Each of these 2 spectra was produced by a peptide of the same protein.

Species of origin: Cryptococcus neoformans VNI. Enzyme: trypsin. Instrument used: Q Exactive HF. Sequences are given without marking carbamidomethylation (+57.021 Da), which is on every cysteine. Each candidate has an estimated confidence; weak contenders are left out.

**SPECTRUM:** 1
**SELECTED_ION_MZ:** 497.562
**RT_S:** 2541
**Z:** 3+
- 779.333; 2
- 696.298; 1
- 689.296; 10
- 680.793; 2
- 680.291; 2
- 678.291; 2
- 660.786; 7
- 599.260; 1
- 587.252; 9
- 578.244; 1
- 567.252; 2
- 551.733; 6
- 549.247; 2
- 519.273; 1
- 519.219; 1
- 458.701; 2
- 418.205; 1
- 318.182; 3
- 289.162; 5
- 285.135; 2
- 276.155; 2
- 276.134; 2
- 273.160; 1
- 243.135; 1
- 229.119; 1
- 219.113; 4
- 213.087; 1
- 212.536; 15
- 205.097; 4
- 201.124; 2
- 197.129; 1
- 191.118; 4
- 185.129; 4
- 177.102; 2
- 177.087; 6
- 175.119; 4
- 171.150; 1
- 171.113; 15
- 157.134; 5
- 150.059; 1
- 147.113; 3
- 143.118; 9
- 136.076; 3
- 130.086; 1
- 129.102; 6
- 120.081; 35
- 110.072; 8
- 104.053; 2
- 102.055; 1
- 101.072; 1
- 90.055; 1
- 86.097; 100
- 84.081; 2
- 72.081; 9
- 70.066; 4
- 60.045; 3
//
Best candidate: LGFAGEHTEMENR, almost certain, 99%
Ions assigned: {"175.119": "y(1)", "289.162": "y(2)", "418.205": "y(3)", "549.247": "y(4)", "678.291": "y(5)", "779.333": "y(6)", "458.701": "y(7)^2", "551.733": "y(9)^2", "587.252": "y(10)^2", "660.786": "y(11)^2", "689.296": "y(12)^2", "171.113": "b(2)", "318.182": "b(3)", "578.244": "y(10)-H2O^2", "680.291": "y(12)-H2O^2", "143.118": "a(2)", "177.102": "internal-GF-CO", "191.118": "internal-FA-CO", "205.097": "internal-GF", "219.113": "internal-FA", "276.134": "internal-GFA", "86.097": "L/I immonium", "102.055": "E immonium", "104.053": "M immonium", "110.072": "H immonium", "120.081": "F immonium", "680.793": "y(12)-H2O^2 13C"}

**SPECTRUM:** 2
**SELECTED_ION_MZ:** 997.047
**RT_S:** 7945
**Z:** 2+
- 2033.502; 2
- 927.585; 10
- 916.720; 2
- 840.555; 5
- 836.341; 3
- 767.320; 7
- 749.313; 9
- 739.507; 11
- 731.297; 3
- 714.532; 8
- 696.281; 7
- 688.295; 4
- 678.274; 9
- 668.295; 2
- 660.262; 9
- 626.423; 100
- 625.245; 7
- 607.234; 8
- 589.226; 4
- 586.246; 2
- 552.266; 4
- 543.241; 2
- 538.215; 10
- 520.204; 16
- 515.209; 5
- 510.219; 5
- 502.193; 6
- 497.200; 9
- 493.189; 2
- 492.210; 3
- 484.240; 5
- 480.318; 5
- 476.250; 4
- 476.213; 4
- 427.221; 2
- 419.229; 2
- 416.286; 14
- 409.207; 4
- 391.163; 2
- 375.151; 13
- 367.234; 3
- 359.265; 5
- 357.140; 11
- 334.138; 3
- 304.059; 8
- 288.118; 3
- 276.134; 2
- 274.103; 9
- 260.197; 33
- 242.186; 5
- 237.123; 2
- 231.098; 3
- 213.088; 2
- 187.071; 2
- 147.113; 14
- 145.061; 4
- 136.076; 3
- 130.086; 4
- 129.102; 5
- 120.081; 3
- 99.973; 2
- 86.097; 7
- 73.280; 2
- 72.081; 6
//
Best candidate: SGETYSAASVLSTIPLGVLK, almost certain, 99%
Ions assigned: {"147.113": "y(1)", "260.197": "y(2)", "359.265": "y(3)", "416.286": "y(4)", "626.423": "y(6)", "739.507": "y(7)", "840.555": "y(8)", "927.585": "y(9)", "145.061": "b(2)", "274.103": "b(3)", "375.151": "b(4)", "538.215": "b(5)", "625.245": "b(6)", "696.281": "b(7)", "767.320": "b(8)", "129.102": "y(1)-H2O", "130.086": "y(1)-NH3", "242.186": "y(2)-H2O", "357.140": "b(4)-H2O", "520.204": "b(5)-H2O", "607.234": "b(6)-H2O", "678.274": "b(7)-H2O", "749.313": "b(8)-H2O", "836.341": "b(9)-H2O", "510.219": "a(5)", "187.071": "internal-GE", "213.088": "internal-ET-H2O", "231.098": "internal-ET", "288.118": "internal-GET", "367.234": "internal-PLGV", "480.318": "internal-PLGVL", "72.081": "V immonium", "86.097": "L/I immonium", "136.076": "Y immonium"}

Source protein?
Amino oxidase (CNAG_01627, J9VTQ9).

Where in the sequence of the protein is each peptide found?
SGETYSAASVLSTIPLGVLK (237-256), LGFAGEHTEMENR (432-444).

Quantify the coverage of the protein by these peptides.
33 of 470 residues; coverage 7%.